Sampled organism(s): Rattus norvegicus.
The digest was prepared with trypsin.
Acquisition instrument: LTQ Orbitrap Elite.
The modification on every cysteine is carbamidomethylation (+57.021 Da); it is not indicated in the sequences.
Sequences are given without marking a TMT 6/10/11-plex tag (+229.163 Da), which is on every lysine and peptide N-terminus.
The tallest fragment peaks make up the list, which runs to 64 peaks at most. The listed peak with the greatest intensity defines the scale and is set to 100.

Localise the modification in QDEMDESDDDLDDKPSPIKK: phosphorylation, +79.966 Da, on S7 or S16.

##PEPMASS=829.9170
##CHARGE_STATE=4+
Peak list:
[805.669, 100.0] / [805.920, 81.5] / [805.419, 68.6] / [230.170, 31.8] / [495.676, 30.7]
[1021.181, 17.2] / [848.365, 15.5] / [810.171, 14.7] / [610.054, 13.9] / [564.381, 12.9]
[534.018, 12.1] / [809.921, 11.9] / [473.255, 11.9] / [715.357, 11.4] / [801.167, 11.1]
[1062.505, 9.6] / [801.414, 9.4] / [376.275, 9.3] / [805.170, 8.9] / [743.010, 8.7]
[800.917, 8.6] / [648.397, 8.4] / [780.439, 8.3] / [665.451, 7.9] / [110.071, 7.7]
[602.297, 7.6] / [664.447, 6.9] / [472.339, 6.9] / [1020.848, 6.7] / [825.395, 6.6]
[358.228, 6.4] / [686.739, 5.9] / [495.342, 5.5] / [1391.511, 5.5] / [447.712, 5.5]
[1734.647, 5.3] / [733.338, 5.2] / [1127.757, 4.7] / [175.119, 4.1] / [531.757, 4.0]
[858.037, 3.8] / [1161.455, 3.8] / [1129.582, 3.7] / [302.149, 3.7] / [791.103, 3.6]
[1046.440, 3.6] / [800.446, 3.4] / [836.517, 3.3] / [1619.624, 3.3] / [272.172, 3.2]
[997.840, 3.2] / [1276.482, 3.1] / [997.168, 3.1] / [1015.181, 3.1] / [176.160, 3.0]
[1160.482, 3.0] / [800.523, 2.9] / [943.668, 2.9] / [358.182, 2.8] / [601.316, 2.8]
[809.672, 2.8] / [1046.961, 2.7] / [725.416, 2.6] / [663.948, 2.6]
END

It sits on S7: QDEMDES[Phospho]DDDLDDKPSPIKK. The observation of y7+++ at 495.676, y6++ at 564.381 and y10+++ at 610.054 is consistent with S7 and inconsistent with S16.

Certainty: high, 99%
Fragment annotation: 805.669 [parent-H3PO4++++ M+1], 805.920 [parent-H3PO4++++ M+2], 805.419 [parent-H3PO4++++], 230.170 [intact tag], 495.676 [y7+++], 848.365 [b5+], 610.054 [y10+++], 564.381 [y6++], 534.018 [y8+++], 473.255 [b2+], 376.275 [y1+], 743.010 [y7++], 648.397 [y11+++], 602.297 [b3+], 472.339 [y4++], 358.228 [b1+], 686.739 [y12+++], 1391.511 [b10-H3PO4+], 1734.647 [b13-H3PO4+], 733.338 [b4+], 1127.757 [y6+], 858.037 [y9++], 1161.455 [b8-H3PO4+], 1619.624 [b12-H3PO4+], 1276.482 [b9-H3PO4+], 800.523 [y8++], 943.668 [y4+]